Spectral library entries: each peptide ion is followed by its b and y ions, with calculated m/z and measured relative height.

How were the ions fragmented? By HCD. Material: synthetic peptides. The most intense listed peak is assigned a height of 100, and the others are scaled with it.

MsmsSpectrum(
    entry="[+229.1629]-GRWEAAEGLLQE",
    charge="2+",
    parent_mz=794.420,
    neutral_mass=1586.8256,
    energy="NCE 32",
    peak_list=[(148.060, 3, "y1"), (276.119, 20, "y2"), (389.203, 6, "y3"), (443.293, 4, "b2"), (450.748, 5, "b6^2+"), (502.287, 1, "y4"), (515.269, 28, "b7^2+"), (543.780, 61, "b8^2+"), (600.322, 100, "b9^2+"), (629.372, 2, "b3"), (656.864, 71, "b10^2+"), (720.893, 63, "b11^2+"), (758.415, 12, "b4"), (829.452, 6, "b5"), (900.489, 8, "b6"), (1029.531, 17, "b7"), (1086.553, 34, "b8"), (1199.637, 46, "b9"), (1301.648, 1, "y11"), (1312.721, 32, "b10")]
)

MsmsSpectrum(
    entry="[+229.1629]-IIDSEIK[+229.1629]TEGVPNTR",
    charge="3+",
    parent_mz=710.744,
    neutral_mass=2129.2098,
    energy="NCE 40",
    peak_list=[(175.119, 68, "y1"), (276.167, 15, "y2"), (343.254, 100, "b1"), (390.210, 4, "y3"), (456.338, 31, "b2"), (487.262, 77, "y4"), (571.365, 97, "b3"), (586.331, 10, "y5"), (615.854, 18, "y9^2+"), (629.395, 28, "b7^2+"), (643.352, 80, "y6"), (658.397, 21, "b4"), (672.396, 25, "y10^2+"), (679.918, 10, "b8^2+"), (736.917, 6, "y11^2+"), (744.440, 37, "b9^2+"), (772.395, 21, "y7"), (772.950, 79, "b10^2+"), (780.433, 61, "y12^2+"), (787.440, 61, "b5"), (822.485, 24, "b11^2+"), (837.947, 17, "y13^2+"), (873.442, 39, "y8"), (894.489, 36, "y14^2+"), (900.524, 22, "b6"), (928.032, 4, "b13^2+"), (978.556, 17, "b14^2+"), (1230.700, 13, "y9"), (1343.784, 6, "y10"), (1472.827, 3, "y11"), (1487.872, 4, "b9"), (1544.894, 1, "b10"), (1559.859, 5, "y12"), (1674.886, 5, "y13"), (1787.970, 2, "y14")]
)

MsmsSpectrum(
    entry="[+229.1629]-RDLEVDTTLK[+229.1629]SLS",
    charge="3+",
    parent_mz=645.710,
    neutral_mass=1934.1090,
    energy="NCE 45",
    peak_list=[(106.050, 2, "y1"), (193.639, 8, "b1^2+"), (219.134, 2, "y2"), (251.153, 61, "b2^2+"), (307.695, 8, "b3^2+"), (372.216, 72, "b4^2+"), (386.271, 25, "b1"), (421.750, 10, "b5^2+"), (479.264, 100, "b6^2+"), (501.298, 15, "b2"), (529.788, 12, "b7^2+"), (580.311, 10, "b8^2+"), (614.382, 8, "b3"), (636.854, 4, "b9^2+"), (663.424, 23, "y4"), (743.425, 29, "b4"), (776.508, 12, "y5"), (815.482, 6, "b10^2+"), (842.493, 6, "b5"), (877.556, 3, "y6"), (957.520, 25, "b6"), (978.603, 3, "y7"), (1159.616, 3, "b8"), (1272.700, 3, "b9")]
)

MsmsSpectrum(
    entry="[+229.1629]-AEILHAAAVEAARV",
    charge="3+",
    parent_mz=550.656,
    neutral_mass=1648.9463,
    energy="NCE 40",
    peak_list=[(274.187, 1, "y2"), (301.207, 5, "b1"), (345.224, 3, "y3"), (397.242, 48, "b5^2+"), (416.262, 14, "y4"), (429.246, 3, "y9^2+"), (430.250, 44, "b2"), (432.761, 23, "b6^2+"), (468.279, 13, "b7^2+"), (497.775, 3, "y10^2+"), (503.798, 8, "b8^2+"), (543.334, 71, "b3"), (545.304, 18, "y5"), (617.853, 1, "b10^2+"), (644.373, 11, "y6"), (656.418, 100, "b4"), (715.410, 18, "y7"), (786.447, 28, "y8"), (857.484, 25, "y9"), (994.543, 3, "y10")]
)

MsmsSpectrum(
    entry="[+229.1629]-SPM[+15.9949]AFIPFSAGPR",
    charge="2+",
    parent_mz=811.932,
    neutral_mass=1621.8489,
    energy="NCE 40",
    peak_list=[(175.119, 13, "y1"), (272.172, 10, "y2"), (317.202, 100, "b1"), (329.193, 13, "y3"), (400.230, 16, "y4"), (487.262, 9, "y5"), (561.290, 4, "b3"), (632.328, 12, "b4"), (634.331, 4, "y6"), (731.383, 82, "y7"), (779.396, 17, "b5"), (844.468, 20, "y8"), (892.480, 9, "b6"), (989.533, 6, "b7"), (991.536, 23, "y9"), (1062.573, 40, "y10"), (1306.661, 2, "y12")]
)

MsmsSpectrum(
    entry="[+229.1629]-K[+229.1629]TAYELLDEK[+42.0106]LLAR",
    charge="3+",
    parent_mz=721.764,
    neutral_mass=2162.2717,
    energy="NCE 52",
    peak_list=[(175.119, 100, "y1"), (246.156, 25, "y2"), (294.218, 22, "b1^2+"), (344.742, 52, "b2^2+"), (359.240, 20, "y3"), (380.260, 66, "b3^2+"), (461.792, 35, "b4^2+"), (472.324, 14, "y4"), (526.313, 82, "b5^2+"), (582.855, 18, "b6^2+"), (587.428, 23, "b1"), (639.397, 2, "b7^2+"), (642.430, 17, "y5"), (688.476, 11, "b2"), (696.911, 14, "b8^2+"), (759.513, 13, "b3"), (771.472, 28, "y6"), (886.499, 9, "y7"), (922.576, 8, "b4"), (999.583, 4, "y8"), (1051.619, 11, "b5"), (1112.667, 3, "y9"), (1164.703, 3, "b6")]
)